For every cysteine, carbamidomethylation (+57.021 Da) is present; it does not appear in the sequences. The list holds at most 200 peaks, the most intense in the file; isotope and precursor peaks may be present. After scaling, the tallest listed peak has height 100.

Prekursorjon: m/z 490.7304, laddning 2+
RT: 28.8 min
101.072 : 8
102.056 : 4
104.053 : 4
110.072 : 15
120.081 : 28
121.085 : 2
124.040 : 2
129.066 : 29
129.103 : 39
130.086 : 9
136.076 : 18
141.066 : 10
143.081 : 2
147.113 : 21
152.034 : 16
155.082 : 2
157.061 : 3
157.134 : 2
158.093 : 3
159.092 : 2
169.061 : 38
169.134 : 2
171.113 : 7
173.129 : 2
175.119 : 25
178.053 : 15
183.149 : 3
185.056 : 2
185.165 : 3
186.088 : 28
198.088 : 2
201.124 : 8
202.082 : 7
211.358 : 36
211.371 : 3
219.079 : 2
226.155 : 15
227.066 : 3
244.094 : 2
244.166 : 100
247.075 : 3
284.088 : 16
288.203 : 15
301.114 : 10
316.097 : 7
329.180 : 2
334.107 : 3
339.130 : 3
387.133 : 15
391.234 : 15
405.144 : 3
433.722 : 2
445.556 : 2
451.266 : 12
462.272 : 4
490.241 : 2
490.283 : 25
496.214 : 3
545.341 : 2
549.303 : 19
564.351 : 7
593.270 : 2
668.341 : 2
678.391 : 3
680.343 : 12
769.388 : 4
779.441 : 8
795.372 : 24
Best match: GQDMSAFPK
Estimated probability: 99%
Modifications: none
Molecular formula: C42H65N11O14S
Mass error: +3.0 ppm
Intensity explained: 55%
Neutral mass: 979.446 Da
Order taken from the database: G1-Q2
Peak assignments:
147.113,y1
244.166,y2
391.234,y3
462.272,y4
549.303,y5
680.343,y6
795.372,y7
186.088,b2
301.114,b3
129.103,y1-18
130.086,y1-17
226.155,y2-18
169.061,b2-17
284.088,b3-17
158.093,a2
219.079,int MS
244.094,int QD
247.075,int DM
316.097,int DMS-18
334.107,int DMS
405.144,int DMSA
101.072,imm Q
104.053,imm M
120.081,imm F
121.085,imm F 13C

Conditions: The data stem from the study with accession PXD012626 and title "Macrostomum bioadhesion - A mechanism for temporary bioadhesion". The material is from Macrostomum lignano. Digest: trypsin. The fragmentation method was HCD, and the measurements were made on Q Exactive.